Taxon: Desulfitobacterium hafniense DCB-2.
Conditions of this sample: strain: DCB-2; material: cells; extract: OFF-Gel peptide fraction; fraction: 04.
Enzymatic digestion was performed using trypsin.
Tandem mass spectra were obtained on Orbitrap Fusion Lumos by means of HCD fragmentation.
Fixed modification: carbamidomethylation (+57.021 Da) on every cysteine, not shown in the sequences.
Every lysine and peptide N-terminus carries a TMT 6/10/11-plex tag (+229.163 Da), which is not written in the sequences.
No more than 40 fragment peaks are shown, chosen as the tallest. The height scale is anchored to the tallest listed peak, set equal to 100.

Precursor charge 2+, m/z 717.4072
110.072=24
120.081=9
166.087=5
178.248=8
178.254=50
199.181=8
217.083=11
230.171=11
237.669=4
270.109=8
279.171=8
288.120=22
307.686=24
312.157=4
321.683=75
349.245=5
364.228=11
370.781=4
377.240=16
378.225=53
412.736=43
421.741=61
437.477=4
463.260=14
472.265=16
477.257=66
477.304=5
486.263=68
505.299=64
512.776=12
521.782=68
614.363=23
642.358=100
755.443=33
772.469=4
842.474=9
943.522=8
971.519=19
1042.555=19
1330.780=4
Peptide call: FQHLSEALLF
Estimated confidence: 99%
Formula: C66[13C]4H105N14[15N]O17
Theoretical neutral mass: 1432.7917 Da
Mass error: +5.6 ppm
Explained intensity: 72%
Backbone bonds with an ion: 9 of 9
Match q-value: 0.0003
Source protein: Oligoendopeptidase, M3 family (Dhaf_2943, B8FYP3)
Protein positions: 411-420
Observed mass: 1432.800 Da
Residues whose order the peaks leave open: none
Peaks accounted for: imm(H) (110.072) | imm(F) (120.081) | y1 (166.087) | SE internal (217.083) | tag ion (230.171) | SEA-H2O internal (270.109) | y2 (279.171) | SEA internal (288.120) | a1 (349.245) | b1 (377.240) | b5-H2O++ (412.736) | b5++ (421.741) | b6-H2O++ (477.257) | a2 (477.304) | b6++ (486.263) | b2 (505.299) | b7-H2O++ (512.776) | b7++ (521.782) | a3 (614.363) | b3 (642.358) | b4 (755.443) | b5 (842.474) | a6 (943.522) | b6 (971.519) | b7 (1042.555)